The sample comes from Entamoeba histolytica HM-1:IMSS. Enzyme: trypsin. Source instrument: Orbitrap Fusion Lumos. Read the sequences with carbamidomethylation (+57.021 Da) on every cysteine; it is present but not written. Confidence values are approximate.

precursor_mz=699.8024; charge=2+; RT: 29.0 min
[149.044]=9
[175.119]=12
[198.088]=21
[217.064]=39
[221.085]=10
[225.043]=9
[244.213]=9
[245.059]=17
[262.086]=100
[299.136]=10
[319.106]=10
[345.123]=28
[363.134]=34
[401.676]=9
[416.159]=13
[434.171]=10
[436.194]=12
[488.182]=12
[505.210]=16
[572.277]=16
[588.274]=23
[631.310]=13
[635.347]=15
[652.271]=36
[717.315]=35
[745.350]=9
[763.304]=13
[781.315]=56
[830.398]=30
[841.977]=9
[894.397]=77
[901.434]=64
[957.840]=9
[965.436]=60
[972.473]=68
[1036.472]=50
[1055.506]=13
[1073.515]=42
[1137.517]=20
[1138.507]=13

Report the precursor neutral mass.
In daltons, 1397.590, from (m/z − 1.00728) × 2.

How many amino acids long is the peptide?
Peptide length = 12 residues.

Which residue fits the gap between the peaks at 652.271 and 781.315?
The distance between the peaks is 129.044, which fits the residue mass of glutamate (E), 129.043.

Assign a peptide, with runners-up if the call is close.
M[Oxidation]NTAALESEM[Oxidation]NR - 99%

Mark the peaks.
262.086: b2
894.397: y7
972.473: y9-CH4SO
901.434: y8-CH4SO
965.436: y8
781.315: y6
1036.472: y9
1073.515: y10-CH4SO
652.271: y5
717.315: y6-CH4SO
363.134: b3
830.398: y7-CH4SO
345.123: b3-H2O
588.274: y5-CH4SO
198.088: b2-CH4SO
1137.517: y10
245.059: b2-NH3
505.210: b5
416.159: b4-H2O
763.304: y6-H2O
175.119: y1
488.182: b5-NH3
436.194: y3
434.171: b4
299.136: b3-CH4SO

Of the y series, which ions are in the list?
y1, y3, y5, y6, y7, y8, y9 and y10.

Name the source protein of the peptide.
Uncharacterized protein (EHI_081380, C4M5A6), residues 59 to 70.